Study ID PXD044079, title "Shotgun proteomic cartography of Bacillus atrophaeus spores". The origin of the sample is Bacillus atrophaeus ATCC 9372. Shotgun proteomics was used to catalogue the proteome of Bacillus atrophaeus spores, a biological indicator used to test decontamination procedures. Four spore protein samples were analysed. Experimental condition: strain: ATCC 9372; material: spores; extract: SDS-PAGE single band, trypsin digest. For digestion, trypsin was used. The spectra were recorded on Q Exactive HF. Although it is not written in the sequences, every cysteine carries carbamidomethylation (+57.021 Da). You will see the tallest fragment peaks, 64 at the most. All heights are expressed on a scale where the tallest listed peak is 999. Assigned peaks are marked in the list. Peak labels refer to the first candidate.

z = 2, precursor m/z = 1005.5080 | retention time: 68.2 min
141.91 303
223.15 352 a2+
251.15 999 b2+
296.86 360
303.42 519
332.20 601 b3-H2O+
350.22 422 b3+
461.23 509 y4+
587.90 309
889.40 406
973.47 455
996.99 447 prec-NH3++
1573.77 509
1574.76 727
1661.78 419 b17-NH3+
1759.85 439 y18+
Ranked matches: {"HLVSPAGNQGFGLEAAEANK": 0.60}
Measured neutral mass: 2009.001 Da